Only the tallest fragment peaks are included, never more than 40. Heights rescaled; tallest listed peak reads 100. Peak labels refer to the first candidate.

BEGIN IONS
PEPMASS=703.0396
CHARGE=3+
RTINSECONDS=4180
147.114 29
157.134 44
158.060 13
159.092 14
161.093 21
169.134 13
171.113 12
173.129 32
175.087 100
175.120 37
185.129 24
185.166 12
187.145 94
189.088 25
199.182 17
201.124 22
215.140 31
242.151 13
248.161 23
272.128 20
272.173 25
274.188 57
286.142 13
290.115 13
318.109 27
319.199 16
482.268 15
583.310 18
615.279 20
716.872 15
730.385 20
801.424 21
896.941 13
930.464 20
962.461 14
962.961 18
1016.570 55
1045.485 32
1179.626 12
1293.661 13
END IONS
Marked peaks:
* 147.114 = y1 +K
* 1016.570 = y9
* 1179.626 = y10 +Y
* 1293.661 = y11 +N
* 189.088 = b2 +TS
* 161.093 = a2
Proposed peptide: TSIGDVIQNYPETESVVKK
Estimated confidence: strong
Modifications: none | Theoretical neutral mass: 2106.0845 Da | Precursor mass error: +5.9 ppm | Share of listed intensity explained: 15% | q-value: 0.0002 | Observed mass: 2106.097 Da

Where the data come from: Species listed for the study: Candidatus Kuenenia stuttgartensis and Candidatus Brocadia sapporoensis. Recorded for this sample: material: enrichment culture biomass. Cleavage enzyme: trypsin. Spectra were acquired by HCD fragmentation; the instrument was Q Exactive.